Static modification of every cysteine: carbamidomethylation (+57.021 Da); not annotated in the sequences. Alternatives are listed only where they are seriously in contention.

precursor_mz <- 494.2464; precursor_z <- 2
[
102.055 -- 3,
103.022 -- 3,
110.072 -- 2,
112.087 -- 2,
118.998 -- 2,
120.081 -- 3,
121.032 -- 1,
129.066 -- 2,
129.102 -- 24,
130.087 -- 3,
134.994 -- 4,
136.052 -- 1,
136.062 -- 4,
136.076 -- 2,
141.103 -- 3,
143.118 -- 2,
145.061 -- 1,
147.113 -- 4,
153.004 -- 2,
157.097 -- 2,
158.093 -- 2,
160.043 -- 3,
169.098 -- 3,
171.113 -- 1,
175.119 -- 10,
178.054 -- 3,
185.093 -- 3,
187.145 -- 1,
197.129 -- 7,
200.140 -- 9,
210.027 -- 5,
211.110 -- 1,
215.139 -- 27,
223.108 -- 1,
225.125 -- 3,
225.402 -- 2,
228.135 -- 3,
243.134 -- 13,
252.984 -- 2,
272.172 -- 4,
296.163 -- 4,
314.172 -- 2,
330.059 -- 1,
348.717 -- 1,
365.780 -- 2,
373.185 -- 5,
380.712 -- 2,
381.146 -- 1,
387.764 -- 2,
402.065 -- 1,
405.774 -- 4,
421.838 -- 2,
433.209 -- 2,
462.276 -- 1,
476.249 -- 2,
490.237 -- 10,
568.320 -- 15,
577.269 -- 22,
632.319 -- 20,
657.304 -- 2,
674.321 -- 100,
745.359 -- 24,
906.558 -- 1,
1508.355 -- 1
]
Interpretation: EIAPSGSNGR
Estimated probability: 99%
Modifications: none
Calculated monoisotopic mass: 986.4781 Da
Error: +0.1 ppm
Share of listed intensity explained: 60%
Backbone bonds with an ion: 5 of 9
Protein: Pyruvate dehydrogenase complex protein X component, mitochondrial (PDX1, P16451)
Precursor neutral mass: 986.478 Da
Fragment annotation:
a1 102.055
Imm-R-NH3 112.087
int AP-CO 141.103
int SG 145.061
int PS-CO 157.097
y1-NH3 158.093
int AP 169.098
y1 175.119
int PS 185.093
a2 215.139
b2-H2O 225.125
b2 243.134
b3-H2O 296.163
b3 314.172
y8^2+ 373.185
y5 490.237
y6 577.269
y7 674.321
y8 745.359

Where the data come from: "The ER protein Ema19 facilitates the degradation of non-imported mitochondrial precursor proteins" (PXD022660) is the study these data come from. Species listed for the study: Chlamydomonas reinhardtii and Saccharomyces cerevisiae. Digestion protease: trypsin. Spectra were acquired on Q Exactive HF. Processing: isotope clusters collapsed and converted to charge 1; other peaks left as measured.